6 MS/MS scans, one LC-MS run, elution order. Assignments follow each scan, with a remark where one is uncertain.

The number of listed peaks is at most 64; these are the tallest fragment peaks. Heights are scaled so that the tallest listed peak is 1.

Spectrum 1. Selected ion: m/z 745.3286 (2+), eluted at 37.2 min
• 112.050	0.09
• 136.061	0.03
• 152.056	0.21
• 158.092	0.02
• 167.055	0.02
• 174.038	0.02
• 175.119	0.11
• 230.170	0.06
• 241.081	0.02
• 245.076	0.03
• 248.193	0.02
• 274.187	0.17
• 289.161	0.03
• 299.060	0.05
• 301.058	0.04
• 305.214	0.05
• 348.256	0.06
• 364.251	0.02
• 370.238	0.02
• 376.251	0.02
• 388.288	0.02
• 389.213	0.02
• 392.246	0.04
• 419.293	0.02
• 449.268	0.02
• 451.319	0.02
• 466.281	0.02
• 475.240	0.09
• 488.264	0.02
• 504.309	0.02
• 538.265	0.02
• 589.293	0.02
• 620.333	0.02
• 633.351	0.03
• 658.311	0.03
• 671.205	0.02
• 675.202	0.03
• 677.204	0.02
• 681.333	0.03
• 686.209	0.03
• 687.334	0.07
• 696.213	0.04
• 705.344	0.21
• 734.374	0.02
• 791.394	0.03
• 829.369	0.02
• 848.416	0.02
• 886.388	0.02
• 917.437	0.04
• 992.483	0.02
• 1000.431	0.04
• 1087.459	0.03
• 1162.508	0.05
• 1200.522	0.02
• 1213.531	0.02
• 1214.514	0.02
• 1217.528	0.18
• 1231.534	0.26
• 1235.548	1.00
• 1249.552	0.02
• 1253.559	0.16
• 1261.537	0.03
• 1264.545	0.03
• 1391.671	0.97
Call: [TMTpro]-SGGGGGGGGS[Phospho]WGGR
Confidence: 90%
Modifications: a TMTpro tag on the N-terminus and phosphorylation on S10; Species: Mus musculus
Peaks accounted for:
- 158.09: y1-NH3
- 175.12: y1
- 289.16: y3
- 305.21: cleaved tag
- 364.25: a1
- 392.25: b1
- 449.27: b2
- 475.24: y4
- 620.33: b5
- 734.37: b7
- 791.39: b8
- 829.37: y10-H3PO4
- 848.42: b9
- 886.39: y11-H3PO4
- 917.44: b10-H3PO4
- 1000.43: y13-H3PO4

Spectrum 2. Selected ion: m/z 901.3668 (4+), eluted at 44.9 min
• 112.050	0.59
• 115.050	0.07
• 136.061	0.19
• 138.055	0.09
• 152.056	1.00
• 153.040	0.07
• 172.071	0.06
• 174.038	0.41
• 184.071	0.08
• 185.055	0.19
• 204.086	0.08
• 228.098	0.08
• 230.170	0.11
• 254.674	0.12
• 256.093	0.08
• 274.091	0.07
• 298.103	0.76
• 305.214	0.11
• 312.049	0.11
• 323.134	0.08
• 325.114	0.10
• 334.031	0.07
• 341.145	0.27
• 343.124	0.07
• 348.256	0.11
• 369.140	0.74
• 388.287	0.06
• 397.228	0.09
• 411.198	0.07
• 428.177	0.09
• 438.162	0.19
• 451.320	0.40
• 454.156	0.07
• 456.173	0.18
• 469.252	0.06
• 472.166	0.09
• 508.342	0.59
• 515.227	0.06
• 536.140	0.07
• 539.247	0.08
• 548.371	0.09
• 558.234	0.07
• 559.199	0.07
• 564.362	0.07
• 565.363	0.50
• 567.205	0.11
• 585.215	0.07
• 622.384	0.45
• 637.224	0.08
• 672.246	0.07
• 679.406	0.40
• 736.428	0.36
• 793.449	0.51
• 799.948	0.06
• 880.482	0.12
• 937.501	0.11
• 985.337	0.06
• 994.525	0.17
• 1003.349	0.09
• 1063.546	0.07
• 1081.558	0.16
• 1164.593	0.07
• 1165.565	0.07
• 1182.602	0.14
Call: [Acetyl]-ADS[Phospho]ASESDTDAAGGGPAAM[Oxidation]QSSC[Carbamidomethyl]SATSGGSGGGGGGK[TMTpro]
Confidence: 90%
Modifications: acetylation on the N-terminus, phosphorylation on S3, oxidation on M19, carbamidomethylation on C23 and a TMTpro tag on K37; Species: Mus musculus
Peaks accounted for:
- 115.05: int GG
- 172.07: int GGG
- 254.67: y2^2
- 298.10: b3-H3PO4
- 305.21: cleaved tag
- 369.14: b4-H3PO4
- 397.23: y7^2
- 451.32: y1
- 456.17: b5-H3PO4
- 469.25: y9^2
- 508.34: y2
- 515.23: int PAAM[Oxidation]Q
- 536.14: b5-H2O
- 565.36: y3
- 585.22: b6-H3PO4
- 622.38: y4
- 672.25: b7-H3PO4
- 679.41: y5
- 736.43: y6
- 793.45: y7
- 880.48: y8
- 937.50: y9
- 994.53: y10
- 1003.35: b10-H3PO4
- 1063.55: y11-H2O
- 1081.56: y11
- 1164.59: y12-H2O
- 1182.60: y12

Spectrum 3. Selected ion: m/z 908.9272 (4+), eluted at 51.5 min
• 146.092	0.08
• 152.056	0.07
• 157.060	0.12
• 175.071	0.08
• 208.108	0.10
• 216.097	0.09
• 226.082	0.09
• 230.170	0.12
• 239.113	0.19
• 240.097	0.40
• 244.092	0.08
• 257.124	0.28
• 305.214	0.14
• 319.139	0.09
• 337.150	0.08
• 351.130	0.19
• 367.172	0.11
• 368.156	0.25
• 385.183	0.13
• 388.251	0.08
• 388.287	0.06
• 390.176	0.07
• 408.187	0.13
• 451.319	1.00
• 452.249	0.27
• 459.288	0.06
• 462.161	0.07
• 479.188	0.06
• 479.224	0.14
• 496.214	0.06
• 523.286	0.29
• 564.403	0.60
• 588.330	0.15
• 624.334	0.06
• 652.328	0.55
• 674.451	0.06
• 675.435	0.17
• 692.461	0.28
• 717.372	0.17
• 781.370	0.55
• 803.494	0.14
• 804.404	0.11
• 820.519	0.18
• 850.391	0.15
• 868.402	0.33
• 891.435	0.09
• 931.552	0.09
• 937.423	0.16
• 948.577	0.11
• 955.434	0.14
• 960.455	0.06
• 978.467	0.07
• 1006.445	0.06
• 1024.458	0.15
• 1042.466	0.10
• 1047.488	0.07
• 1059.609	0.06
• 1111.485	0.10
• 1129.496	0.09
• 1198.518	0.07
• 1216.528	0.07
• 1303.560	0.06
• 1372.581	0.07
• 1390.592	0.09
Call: [TMTpro]-M[Oxidation]AEESSSSSSSSS[Phospho]PTAATSQQQQQQQLK[TMTpro]
Confidence: 60%
Other contenders: [TMTpro]-M[Oxidation]AEESSSSSSSSSPTAATS[Phospho]QQQQQQQLK[TMTpro] 10%; [TMTpro]-M[Oxidation]AEESSSSSSSS[Phospho]SPTAATSQQQQQQQLK[TMTpro] 10%; [TMTpro]-M[Oxidation]AEESSSSSSSSSPT[Phospho]AATSQQQQQQQLK[TMTpro] 5%
Species: Mus musculus
Peaks accounted for (best match):
- 157.06: int SS-H2O
- 175.07: int SS
- 216.10: int SQ
- 257.12: int QQ
- 305.21: cleaved tag
- 385.18: int QQQ
- 451.32: y1
- 452.25: b1
- 459.29: b2-CH4SO
- 523.29: b2
- 564.40: y2
- 588.33: b3-CH4SO
- 624.33: a3
- 652.33: b3
- 674.45: y3-H2O
- 675.44: y3-NH3
- 692.46: y3
- 717.37: b4-CH4SO
- 781.37: b4
- 803.49: y4-NH3
- 804.40: b5-CH4SO
- 820.52: y4
- 850.39: b5-H2O
- 868.40: b5
- 891.44: b6-CH4SO
- 931.55: y5-NH3
- 937.42: b6-H2O
- 948.58: y5
- 955.43: b6
- 978.47: b7-CH4SO
- 1024.46: b7-H2O
- 1042.47: b7
- 1059.61: y6-NH3
- 1111.49: b8-H2O
- 1129.50: b8
- 1198.52: b9-H2O
- 1216.53: b9
- 1303.56: b10
- 1372.58: b11-H2O
- 1390.59: b11

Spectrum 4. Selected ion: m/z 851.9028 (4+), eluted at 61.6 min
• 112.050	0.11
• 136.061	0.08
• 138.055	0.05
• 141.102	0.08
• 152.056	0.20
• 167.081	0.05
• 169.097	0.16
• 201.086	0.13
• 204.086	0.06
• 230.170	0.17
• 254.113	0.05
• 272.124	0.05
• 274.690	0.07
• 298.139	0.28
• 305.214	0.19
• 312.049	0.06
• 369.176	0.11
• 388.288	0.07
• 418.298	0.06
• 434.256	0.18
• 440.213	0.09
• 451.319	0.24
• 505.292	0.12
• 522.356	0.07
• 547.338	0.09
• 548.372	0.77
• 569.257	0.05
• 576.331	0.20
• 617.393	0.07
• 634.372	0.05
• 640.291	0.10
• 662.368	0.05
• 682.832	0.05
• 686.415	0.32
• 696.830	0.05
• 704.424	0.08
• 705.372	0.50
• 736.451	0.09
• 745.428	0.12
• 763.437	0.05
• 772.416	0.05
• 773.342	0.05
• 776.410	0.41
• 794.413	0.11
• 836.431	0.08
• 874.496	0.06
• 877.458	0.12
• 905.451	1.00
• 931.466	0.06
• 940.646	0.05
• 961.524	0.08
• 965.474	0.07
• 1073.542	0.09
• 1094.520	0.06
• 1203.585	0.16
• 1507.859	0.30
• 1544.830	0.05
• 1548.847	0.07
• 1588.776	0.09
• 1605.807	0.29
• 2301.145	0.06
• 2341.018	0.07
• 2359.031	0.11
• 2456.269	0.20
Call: [TMTpro]-EAAEAEPAEPSSPAAEAEGASASSTSS[Phospho]PK[TMTpro]
Confidence: 80%
Other contenders: anything else 20%
Peaks accounted for:
- 141.10: int PA-CO
- 169.10: int PA
- 201.09: int AE
- 254.11: int AAE-H2O
- 272.12: int AAE
- 274.69: y2^2
- 298.14: int AEP
- 305.21: cleaved tag
- 369.18: int AEPA
- 434.26: b1
- 440.21: int PSSPA
- 451.32: y1
- 505.29: b2
- 548.37: y2
- 569.26: int PAEPSS
- 576.33: b3
- 617.39: y3-H3PO4
- 704.42: y4-H3PO4
- 705.37: b4
- 776.41: b5
- 877.46: a6
- 905.45: b6
- 1073.54: b8

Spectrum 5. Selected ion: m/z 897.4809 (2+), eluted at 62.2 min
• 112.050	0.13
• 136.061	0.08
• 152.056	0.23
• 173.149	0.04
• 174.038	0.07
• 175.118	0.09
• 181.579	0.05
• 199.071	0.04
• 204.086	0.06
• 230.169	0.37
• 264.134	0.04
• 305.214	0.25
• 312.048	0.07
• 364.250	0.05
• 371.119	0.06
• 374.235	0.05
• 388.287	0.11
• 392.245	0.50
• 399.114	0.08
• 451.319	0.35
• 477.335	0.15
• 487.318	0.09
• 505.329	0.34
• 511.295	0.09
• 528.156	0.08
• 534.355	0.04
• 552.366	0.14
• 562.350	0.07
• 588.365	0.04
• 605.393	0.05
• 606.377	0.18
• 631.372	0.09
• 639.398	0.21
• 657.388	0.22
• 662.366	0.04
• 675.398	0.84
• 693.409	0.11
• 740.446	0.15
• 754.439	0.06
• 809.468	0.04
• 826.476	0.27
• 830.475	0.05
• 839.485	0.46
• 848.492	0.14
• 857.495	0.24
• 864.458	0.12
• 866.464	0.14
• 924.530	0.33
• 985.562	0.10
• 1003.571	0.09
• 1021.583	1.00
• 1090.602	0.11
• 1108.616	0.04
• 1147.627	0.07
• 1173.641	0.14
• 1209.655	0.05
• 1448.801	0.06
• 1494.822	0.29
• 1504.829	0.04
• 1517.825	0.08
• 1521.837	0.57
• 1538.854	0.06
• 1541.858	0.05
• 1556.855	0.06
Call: [TMTpro]-SITS[Phospho]PPSTSTK[TMTpro]
Confidence: 99%
Modifications: a TMTpro tag on the N-terminus, phosphorylation on S4 and a TMTpro tag on K11; Species: Mus musculus
Peaks accounted for:
- 305.21: cleaved tag
- 364.25: a1
- 392.25: b1
- 451.32: y1
- 477.34: a2
- 487.32: b2-H2O
- 505.33: b2
- 511.30: y7^2
- 534.36: y2-H2O
- 552.37: y2
- 588.37: b3-H2O
- 606.38: b3
- 639.40: y3
- 675.40: b4-H3PO4
- 740.45: y4
- 809.47: y5-H2O
- 848.49: precursor-H3PO4^2
- 924.53: y6
- 1003.57: y7-H2O
- 1021.58: y7
- 1090.60: y8-H3PO4

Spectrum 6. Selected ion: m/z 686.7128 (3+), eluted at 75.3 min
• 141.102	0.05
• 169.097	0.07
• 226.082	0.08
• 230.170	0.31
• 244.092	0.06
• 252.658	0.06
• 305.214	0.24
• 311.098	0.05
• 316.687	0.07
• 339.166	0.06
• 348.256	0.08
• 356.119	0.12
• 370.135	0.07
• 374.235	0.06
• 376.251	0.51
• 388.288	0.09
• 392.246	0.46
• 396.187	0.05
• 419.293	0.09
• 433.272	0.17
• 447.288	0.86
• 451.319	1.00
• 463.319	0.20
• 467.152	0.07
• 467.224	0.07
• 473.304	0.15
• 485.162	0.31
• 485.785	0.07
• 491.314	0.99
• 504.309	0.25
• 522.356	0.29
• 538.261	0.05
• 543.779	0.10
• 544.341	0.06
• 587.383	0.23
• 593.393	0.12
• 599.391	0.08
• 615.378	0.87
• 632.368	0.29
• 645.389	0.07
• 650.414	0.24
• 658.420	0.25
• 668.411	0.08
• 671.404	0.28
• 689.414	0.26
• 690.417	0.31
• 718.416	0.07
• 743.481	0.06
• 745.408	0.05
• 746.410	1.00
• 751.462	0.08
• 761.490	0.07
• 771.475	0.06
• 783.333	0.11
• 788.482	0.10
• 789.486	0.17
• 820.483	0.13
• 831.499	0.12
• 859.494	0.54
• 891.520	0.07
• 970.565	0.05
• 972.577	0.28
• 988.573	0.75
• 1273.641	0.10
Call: [TMTpro]-GAAQNIIPAS[Phospho]TGAAK[TMTpro]
Confidence: 95%
Modifications: a TMTpro tag on the N-terminus, phosphorylation on S10 and a TMTpro tag on K15
Peaks accounted for:
- 305.21: cleaved tag
- 433.27: b2
- 451.32: y1
- 504.31: b3
- 522.36: y2
- 543.78: y8^2
- 593.39: y3
- 632.37: b4
- 650.41: y4
- 718.42: a5
- 746.41: b5
- 751.46: y5
- 820.48: y6-H3PO4
- 831.50: a6
- 859.49: b6
- 891.52: y7-H3PO4
- 972.58: b7
- 988.57: y8-H3PO4

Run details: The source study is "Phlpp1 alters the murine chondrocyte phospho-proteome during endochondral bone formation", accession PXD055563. The biological material was derived from Mus musculus. The sample: material: chondrocytes; extract: phosphopeptide enriched (Fe-NTA); fraction: 01. Proteins were proteolysed with trypsin. Data acquired on Orbitrap Fusion Lumos.